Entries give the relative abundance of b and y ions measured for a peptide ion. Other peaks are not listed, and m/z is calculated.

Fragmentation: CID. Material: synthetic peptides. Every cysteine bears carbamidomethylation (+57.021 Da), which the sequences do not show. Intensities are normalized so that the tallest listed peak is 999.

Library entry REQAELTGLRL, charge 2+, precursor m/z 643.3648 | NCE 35
286.15 50 b2
288.20 20 y2
414.21 30 b3
458.31 40 y4
485.25 70 b4
559.36 90 y5
565.31 90 y10^2
577.82 999 b10^2
614.29 470 b5
672.44 290 y6
727.37 140 b6
801.48 40 y7
828.42 110 b7
872.52 90 y8
885.44 140 b8
998.53 180 b9
1000.58 90 y9
1129.62 120 y10

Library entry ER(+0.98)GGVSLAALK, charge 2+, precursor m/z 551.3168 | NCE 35
250.63 10 b5^2
260.20 180 y2
287.14 80 b2
294.14 20 b6^2
331.23 190 y3
344.16 20 b3
351.23 20 y7^2
379.74 20 y8^2
386.20 30 b8^2
401.18 340 b4
402.27 320 y4
408.25 70 y9^2
421.72 60 b9^2
478.26 70 b10^2
486.80 480 y10^2
500.25 50 b5
515.36 390 y5
587.28 20 b6
602.39 999 y6
700.36 30 b7
701.46 539 y7
758.48 130 y8
771.40 90 b8
815.50 729 y9
842.44 270 b9
955.52 250 b10
972.58 20 y10

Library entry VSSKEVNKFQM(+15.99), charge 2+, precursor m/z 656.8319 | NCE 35
294.11 118 y2
342.16 29 y5^2
402.23 29 b4
441.18 294 y3
520.27 294 y8^2
531.28 382 b5
563.78 676 y9^2
569.28 323 y4
574.31 999 b10^2
607.30 588 y10^2
630.35 676 b6
683.32 588 y5
744.39 176 b7
782.39 676 y6
872.48 411 b8
911.43 617 y7
1019.55 294 b9
1039.52 29 y8
1126.56 59 y9
1147.61 264 b10

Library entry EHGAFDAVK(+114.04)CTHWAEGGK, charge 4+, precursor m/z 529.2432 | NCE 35
261.16 50 y3
267.11 30 b2
271.62 10 b5^2
324.13 30 b3
329.14 10 b6^2
349.16 10 y9^3
357.17 10 b9^3
364.65 40 b7^2
390.20 20 y4
392.69 40 y7^2
395.17 10 b4
410.52 20 b10^3
414.19 40 b8^2
429.87 270 y10^3
443.21 60 y8^2
444.20 50 b11^3
461.24 60 y5
462.89 180 y11^3
486.57 999 y12^3
489.89 30 b12^3
523.23 60 y9^2
542.24 30 b5
551.91 10 b13^3
573.94 100 y14^3
575.59 80 b14^3
597.61 50 y15^3
615.27 30 b10^2
616.62 400 y16^3
618.61 30 b15^3
637.61 20 b16^3
644.30 649 y10^2
647.31 110 y6
656.62 20 b17^3
657.26 120 b6
662.31 50 y17^3
665.80 20 b11^2
693.83 280 y11^2
728.30 140 b7
729.35 140 y12^2
734.33 10 b12^2
784.37 20 y7
786.86 50 y13^2
827.37 40 b8
860.40 20 y14^2
885.42 10 y8

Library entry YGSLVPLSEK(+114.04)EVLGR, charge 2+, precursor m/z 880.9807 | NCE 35
308.12 20 b3
345.22 20 y3
421.21 30 b4
444.29 20 y4
520.28 100 b5
573.34 20 y5
621.35 160 y10^2
670.88 60 y11^2
727.42 10 y12^2
730.41 20 b7
770.94 20 y13^2
799.45 20 y14^2
815.47 50 y6
817.45 40 b8
944.52 40 y7
946.49 10 b9
1031.55 60 y8
1144.63 20 y9
1241.68 999 y10
1317.67 10 b11
1340.75 40 y11
1416.74 10 b12
1529.82 30 b13

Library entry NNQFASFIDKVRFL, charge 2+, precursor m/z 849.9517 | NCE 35
357.15 190 b3
435.27 490 y3
504.22 190 b4
519.31 10 y8^2
534.34 360 y4
562.83 40 y9^2
575.26 90 b5
583.29 20 b10^2
598.35 50 y10^2
632.82 20 b11^2
662.29 999 b6
671.88 120 y11^2
710.87 759 b12^2
735.91 310 y12^2
777.46 529 y6
784.40 500 b13^2
792.93 340 y13^2
809.36 80 b7
890.55 390 y7
922.44 80 b8
1037.47 480 b9
1124.65 659 y9
1165.56 50 b10
1195.68 649 y10
1264.63 270 b11
1342.75 430 y11
1470.81 60 y12

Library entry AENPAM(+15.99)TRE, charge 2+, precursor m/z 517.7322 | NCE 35
201.09 240 b2
304.16 40 y2
315.13 260 b3
360.67 90 y6^2
405.21 140 y3
412.18 30 b4
417.69 989 y7^2
444.21 180 b8^2
482.21 50 y8^2
483.22 40 b5
552.24 70 y4
623.28 40 y5
630.26 70 b6
720.33 999 y6
731.30 20 b7
834.38 400 y7
887.40 20 b8

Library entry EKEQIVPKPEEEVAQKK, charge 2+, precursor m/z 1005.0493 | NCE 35
403.27 40 y3
573.37 50 y5
593.33 20 y10^2
628.33 20 b5
691.39 20 y12^2
702.41 40 y6
727.40 140 b6
803.92 20 b14^2
811.96 40 y14^2
824.45 10 b7
831.46 10 y7
867.95 70 b15^2
876.48 90 y15^2
932.00 290 b16^2
940.53 260 y16^2
952.55 80 b8
960.50 50 y8
1057.55 160 y9
1178.64 30 b10
1185.65 80 y10
1282.70 999 y11
1381.77 340 y12
1436.73 10 b12
1494.85 20 y13
1535.80 50 b13
1606.83 20 b14
1734.89 50 b15
1862.99 20 b16

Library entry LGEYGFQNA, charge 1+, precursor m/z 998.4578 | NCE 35
332.16 60 y3
463.22 40 b4
479.22 160 y4
520.24 40 b5
536.25 160 y5
667.31 370 b6
699.31 549 y6
795.37 999 b7
828.35 150 y7
885.37 50 y8
909.41 709 b8

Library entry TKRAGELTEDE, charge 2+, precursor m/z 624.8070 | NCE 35
230.15 10 b2
257.66 10 b5^2
263.09 60 y2
322.18 10 b6^2
378.72 20 b7^2
386.25 50 b3
392.13 20 y3
429.25 60 b8^2
457.29 20 b4
493.18 250 y4
510.24 10 y9^2
514.31 30 b5
551.28 999 b10^2
574.28 40 y10^2
606.26 300 y5
643.35 120 b6
735.30 10 y6
756.44 220 b7
792.33 10 y7
857.48 130 b8
863.36 40 y8
986.53 120 b9
1019.46 80 y9
1101.55 30 b10